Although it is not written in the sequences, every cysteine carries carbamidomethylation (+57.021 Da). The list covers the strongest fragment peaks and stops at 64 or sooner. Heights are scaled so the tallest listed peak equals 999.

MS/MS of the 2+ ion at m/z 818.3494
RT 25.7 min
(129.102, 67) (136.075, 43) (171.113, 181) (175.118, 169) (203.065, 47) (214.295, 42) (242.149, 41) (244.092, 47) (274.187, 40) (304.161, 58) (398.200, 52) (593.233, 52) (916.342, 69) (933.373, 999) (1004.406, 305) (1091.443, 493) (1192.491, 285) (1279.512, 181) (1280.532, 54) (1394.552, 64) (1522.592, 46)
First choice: IGADSTSAPNECEER
Confidence: 99%
Next best: none close
Modifications: only the fixed ones
Formula: C63H102N20O29S
Calculated mass: 1634.6842 Da
Precursor error: +0.0 ppm
Matched intensity: 91%
Bonds covered: 11 of 14
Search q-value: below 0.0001
Peak assignments: 171.113 [b2], 175.118 [y1], 203.065 [internal DS], 242.149 [b3], 244.092 [internal NE], 304.161 [y2], 593.233 [y4], 916.342 [y7-NH3], 933.373 [y7], 1004.406 [y8], 1091.443 [y9], 1192.491 [y10], 1279.512 [y11], 1394.552 [y12], 1522.592 [y14]

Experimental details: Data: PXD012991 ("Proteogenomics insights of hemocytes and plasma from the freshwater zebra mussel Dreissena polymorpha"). Taxonomy: Dreissena polymorpha. Proteolytic enzyme: trypsin. These spectra were measured on Q Exactive.